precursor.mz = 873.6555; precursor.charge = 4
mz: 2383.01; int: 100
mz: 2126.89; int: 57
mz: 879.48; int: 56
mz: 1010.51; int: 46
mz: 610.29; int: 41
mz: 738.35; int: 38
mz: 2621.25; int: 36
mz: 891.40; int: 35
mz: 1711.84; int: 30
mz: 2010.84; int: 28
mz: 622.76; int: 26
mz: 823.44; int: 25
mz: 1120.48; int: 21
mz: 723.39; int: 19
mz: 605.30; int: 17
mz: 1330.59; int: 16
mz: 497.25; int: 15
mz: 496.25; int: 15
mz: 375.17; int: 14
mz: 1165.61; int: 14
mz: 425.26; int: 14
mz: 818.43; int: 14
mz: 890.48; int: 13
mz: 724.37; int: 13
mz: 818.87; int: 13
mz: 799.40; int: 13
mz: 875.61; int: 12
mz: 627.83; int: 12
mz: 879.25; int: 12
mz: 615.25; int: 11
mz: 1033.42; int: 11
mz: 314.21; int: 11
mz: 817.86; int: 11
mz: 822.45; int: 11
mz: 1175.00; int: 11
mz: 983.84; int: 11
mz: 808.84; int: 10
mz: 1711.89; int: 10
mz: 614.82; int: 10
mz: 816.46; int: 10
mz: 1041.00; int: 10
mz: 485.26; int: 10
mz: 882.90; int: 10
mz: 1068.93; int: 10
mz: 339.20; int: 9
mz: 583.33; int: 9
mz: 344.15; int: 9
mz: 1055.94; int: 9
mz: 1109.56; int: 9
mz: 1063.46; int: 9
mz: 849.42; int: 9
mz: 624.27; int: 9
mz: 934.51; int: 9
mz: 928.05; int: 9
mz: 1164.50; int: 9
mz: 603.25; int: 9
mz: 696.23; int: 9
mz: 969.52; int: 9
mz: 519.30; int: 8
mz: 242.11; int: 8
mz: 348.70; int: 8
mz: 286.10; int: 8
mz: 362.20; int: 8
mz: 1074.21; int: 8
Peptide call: ASSHLNIVGMVGSIDNDFC[+57.0215]GTDMTIGTDSALHR
Confidence: highly likely, 90%
Mods: carbamidomethylation on C19; Elemental formula: C144H231N43O52S3; Monoisotopic mass: 3490.5915 Da; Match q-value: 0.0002; Order not fixed by the main ion series: A1-L5, G12-I14, N16-D17, C19-T24, I25-G26, T27-D28, S29-A30, L31-R33
Peaks accounted for: 362.20 = b7++, 425.26 = y3, 485.26 = y9++, 496.25 = b5, 497.25 = b10-NH3++, 583.33 = y5, 610.29 = b6, 799.40 = y7, 817.86 = y15++, 822.45 = b8, 879.48 = b9, 882.90 = y16-NH3++, 891.40 = y16++, 969.52 = y9, 1010.51 = b10, 1063.46 = y19++, 1109.56 = b11, 2010.84 = y18, 2383.01 = y22

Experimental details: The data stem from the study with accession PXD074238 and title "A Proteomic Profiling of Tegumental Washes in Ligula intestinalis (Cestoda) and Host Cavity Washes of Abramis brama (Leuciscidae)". Sample conditions: extract: PBS wash with protease inhibitors. Proteins were subjected to digestion with trypsin. Spectra from timsTOF Pro.